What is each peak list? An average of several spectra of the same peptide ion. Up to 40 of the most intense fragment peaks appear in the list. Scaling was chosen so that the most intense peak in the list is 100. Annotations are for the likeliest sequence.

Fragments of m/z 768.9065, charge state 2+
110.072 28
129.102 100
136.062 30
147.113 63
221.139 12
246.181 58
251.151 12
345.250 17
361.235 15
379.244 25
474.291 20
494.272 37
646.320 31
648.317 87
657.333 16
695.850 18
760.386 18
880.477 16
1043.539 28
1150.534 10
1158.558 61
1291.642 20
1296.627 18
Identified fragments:
mz,ion
147.113,y1 +K
246.181,y2 +V
345.250,y3 +V
474.291,y4 +E
880.477,y7 +YKD
1043.539,y8 +Y
1158.558,y9 +D
648.317,y10 2+ +H
379.244,b3 +KLH
494.272,b4 +D
657.333,b5 +Y
1291.642,b10
646.320,b10 2+
695.850,b11 2+ +V
129.102,y1-H2O
361.235,b3-H2O
760.386,prec-NH3 2+
251.151,internal LH
110.072,imm(H)
Best match: KLHDYYKDEVVK (99%)
PTMs: none
Backbone bonds with an ion: 8 of 11
Taxon: Escherichia coli

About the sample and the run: The sample was sourced from Escherichia coli. Which fragmentation method? HCD.